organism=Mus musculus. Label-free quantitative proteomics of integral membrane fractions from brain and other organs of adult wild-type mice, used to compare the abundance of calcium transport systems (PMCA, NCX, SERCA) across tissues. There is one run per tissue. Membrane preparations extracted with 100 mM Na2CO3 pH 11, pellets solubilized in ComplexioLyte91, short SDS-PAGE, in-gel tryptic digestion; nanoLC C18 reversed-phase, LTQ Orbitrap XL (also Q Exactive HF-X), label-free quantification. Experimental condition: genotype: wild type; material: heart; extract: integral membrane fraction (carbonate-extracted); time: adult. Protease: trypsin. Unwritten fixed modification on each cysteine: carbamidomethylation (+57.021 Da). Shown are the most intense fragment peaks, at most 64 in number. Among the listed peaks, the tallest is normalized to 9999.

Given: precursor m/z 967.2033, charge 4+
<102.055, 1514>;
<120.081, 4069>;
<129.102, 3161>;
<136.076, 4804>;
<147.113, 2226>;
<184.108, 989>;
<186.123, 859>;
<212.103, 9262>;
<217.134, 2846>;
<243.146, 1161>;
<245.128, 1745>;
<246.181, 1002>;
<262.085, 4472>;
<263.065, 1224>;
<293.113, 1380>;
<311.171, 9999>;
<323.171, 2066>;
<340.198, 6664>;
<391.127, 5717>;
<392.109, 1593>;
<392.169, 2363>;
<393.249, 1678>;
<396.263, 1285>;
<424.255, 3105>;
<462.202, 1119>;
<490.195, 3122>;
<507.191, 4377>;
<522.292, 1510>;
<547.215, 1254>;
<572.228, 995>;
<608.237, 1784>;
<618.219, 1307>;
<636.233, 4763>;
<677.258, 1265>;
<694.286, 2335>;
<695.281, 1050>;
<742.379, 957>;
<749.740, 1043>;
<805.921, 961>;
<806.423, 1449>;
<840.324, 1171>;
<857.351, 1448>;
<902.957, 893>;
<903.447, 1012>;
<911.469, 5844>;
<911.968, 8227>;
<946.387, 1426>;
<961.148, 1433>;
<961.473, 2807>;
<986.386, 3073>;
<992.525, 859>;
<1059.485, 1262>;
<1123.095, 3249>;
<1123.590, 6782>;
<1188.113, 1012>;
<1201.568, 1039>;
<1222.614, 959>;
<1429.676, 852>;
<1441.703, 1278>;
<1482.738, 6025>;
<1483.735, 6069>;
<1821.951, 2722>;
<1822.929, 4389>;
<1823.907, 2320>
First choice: M(+15.99)NEVGFYEPFM(+15.99)DEPNVIPNKPYTEEELVEFVK, almost certain, 99%
Formula: C176H257N37O57S2 | Precursor mass error: +1.3 ppm | Share of listed intensity explained: 70% | From protein: Calsequestrin-2 (Casq2, O09161) | Location: 211-242 | Protein's organism: Mus musculus | Observed mass: 3864.784 Da
Labelled peaks:
<102.055, 1514> [immonium E];
<120.081, 4069> [immonium F];
<129.102, 3161> [y1-H2O+];
<136.076, 4804> [immonium Y];
<147.113, 2226> [y1+];
<184.108, 989> [?];
<186.123, 859> [?];
<212.103, 9262> [?];
<217.134, 2846> [?];
<243.146, 1161> [?];
<245.128, 1745> [?];
<246.181, 1002> [y2+];
<262.085, 4472> [b2+];
<263.065, 1224> [?];
<293.113, 1380> [?];
<311.171, 9999> [int(PNV)];
<323.171, 2066> [?];
<340.198, 6664> [int(PNK)];
<391.127, 5717> [b3+];
<392.109, 1593> [int(M(+15.99)DE)];
<392.169, 2363> [?];
<393.249, 1678> [y3+];
<396.263, 1285> [?];
<424.255, 3105> [int(PNVI)];
<462.202, 1119> [a4+];
<490.195, 3122> [b4+];
<507.191, 4377> [int(PFM(+15.99)D)];
<522.292, 1510> [y4+];
<547.215, 1254> [b5+];
<572.228, 995> [?];
<608.237, 1784> [?];
<618.219, 1307> [?];
<636.233, 4763> [int(PFM(+15.99)DE)];
<677.258, 1265> [b6-NH3+];
<694.286, 2335> [b6+];
<695.281, 1050> [?];
<742.379, 957> [?];
<749.740, 1043> [?];
<805.921, 961> [y13++];
<806.423, 1449> [y13++ isotope];
<840.324, 1171> [b7-NH3+];
<857.351, 1448> [b7+];
<902.957, 893> [y15-NH3++];
<903.447, 1012> [?];
<911.469, 5844> [y15++];
<911.968, 8227> [y15++ isotope];
<946.387, 1426> [?];
<961.148, 1433> [?];
<961.473, 2807> [?];
<986.386, 3073> [b8+];
<992.525, 859> [y8+];
<1059.485, 1262> [?];
<1123.095, 3249> [y19++];
<1123.590, 6782> [y19++ isotope];
<1188.113, 1012> [?];
<1201.568, 1039> [?];
<1222.614, 959> [y10+];
<1429.676, 852> [?];
<1441.703, 1278> [?];
<1482.738, 6025> [y12+];
<1483.735, 6069> [y12+ isotope];
<1821.951, 2722> [y15+];
<1822.929, 4389> [?];
<1823.907, 2320> [?]